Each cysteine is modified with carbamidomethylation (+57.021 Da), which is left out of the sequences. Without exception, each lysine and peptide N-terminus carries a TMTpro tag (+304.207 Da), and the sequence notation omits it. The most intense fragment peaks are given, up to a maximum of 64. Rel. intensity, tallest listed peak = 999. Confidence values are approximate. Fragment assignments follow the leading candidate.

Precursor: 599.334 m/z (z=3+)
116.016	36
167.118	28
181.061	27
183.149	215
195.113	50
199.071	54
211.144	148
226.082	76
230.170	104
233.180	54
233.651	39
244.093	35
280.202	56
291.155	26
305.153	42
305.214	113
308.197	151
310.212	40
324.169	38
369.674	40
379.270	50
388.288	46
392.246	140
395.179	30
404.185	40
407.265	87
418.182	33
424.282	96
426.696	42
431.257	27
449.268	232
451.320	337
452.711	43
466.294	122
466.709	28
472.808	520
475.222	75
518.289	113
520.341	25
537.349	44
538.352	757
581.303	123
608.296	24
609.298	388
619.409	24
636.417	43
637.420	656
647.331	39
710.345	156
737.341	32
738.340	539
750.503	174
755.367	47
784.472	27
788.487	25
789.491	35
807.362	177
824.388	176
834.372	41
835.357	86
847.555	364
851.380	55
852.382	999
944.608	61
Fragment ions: 451.320 y1, 538.352 y2, 637.420 y3, 750.503 y4, 847.555 y5, 424.282 y5^2, 944.608 y6, 472.808 y6^2, 392.246 b1, 449.268 b2, 609.298 b3, 738.340 b4, 852.382 b5, 520.341 y2-H2O, 619.409 y3-H2O, 431.257 b2-H2O, 834.372 b5-H2O, 835.357 b5-NH3, 581.303 a3, 710.345 a4, 824.388 a5, 167.118 int(PP-CO), 183.149 int(PI-CO), 195.113 int(PP), 211.144 int(PI), 226.082 int(EN-H2O), 244.093 int(EN), 308.197 int(PPI), 310.212 int(PIV), 407.265 int(PPIV), 305.214 cleaved tag
Candidate peptides:
#1 SGCENPPIVSK, probability 99%
Molecular formula: C65[13C]14H132N16[15N]4O24S | Explained intensity: 80% | Cleavages seen: 10 of 10 | From protein: TOX high mobility group box family member 4 (TOX4, O94842) | Location: 575-585 | Observed mass: 1794.980 Da | Order not shown by the fragments: none

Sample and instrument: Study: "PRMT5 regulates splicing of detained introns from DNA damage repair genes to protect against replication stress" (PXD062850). The sample originates from Homo sapiens. Conditions of this sample: material: Merkel cell carcinoma cells. Protease: trypsin. Note that the data were acquired on Orbitrap Eclipse with HCD fragmentation.